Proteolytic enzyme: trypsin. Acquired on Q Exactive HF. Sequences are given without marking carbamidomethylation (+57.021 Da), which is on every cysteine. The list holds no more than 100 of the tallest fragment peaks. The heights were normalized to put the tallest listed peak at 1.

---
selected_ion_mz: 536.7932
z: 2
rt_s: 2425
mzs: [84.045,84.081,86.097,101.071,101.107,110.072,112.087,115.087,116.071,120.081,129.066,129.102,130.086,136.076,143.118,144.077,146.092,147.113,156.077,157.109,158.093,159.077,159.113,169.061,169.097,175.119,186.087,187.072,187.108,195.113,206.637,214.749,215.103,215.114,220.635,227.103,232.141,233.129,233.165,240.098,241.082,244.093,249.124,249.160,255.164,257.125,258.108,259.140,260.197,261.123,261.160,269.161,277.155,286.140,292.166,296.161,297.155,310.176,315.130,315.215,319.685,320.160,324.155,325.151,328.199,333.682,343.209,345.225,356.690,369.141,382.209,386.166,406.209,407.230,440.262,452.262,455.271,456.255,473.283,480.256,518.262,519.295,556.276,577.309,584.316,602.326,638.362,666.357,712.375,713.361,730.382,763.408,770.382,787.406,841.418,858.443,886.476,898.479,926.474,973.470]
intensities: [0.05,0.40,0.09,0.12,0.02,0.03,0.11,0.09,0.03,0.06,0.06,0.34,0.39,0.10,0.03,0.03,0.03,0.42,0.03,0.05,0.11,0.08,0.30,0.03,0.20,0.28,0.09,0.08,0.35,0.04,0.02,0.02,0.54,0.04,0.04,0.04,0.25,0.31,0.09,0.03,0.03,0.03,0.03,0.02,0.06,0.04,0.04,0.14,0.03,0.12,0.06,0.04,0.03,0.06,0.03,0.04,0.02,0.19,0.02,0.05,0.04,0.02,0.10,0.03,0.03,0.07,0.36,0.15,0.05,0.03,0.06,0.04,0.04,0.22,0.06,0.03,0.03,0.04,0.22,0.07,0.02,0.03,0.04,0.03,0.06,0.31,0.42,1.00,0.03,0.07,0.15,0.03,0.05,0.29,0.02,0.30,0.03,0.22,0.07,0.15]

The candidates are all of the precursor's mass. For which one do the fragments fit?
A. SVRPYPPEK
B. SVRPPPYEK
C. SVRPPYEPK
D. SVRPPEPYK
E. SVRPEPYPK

D
Compare the matched b and y ions: 8 for A, 9 for B, 9 for C, 15 for D and 11 for E.

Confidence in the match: near certain
Fragment annotation:
147.113  y1
310.176  y2
407.230  y3
730.382  y6
886.476  y7
187.108  b2
343.209  b3
440.262  b4
220.635  b4^2
269.161  b5^2
666.357  b6
333.682  b6^2
763.408  b7
382.209  b7^2
926.474  b8
129.102  y1-H2O
130.086  y1-NH3
292.166  y2-H2O
518.262  y4-H2O
356.690  y6-H2O^2
169.097  b2-H2O
159.113  a2
315.215  a3
638.362  a6
898.479  a8
324.155  internal PPE
480.256  internal RPPE
84.045  immonium E-H2O
84.081  immonium K-NH3
101.107  immonium K
112.087  immonium R-NH3
136.076  immonium Y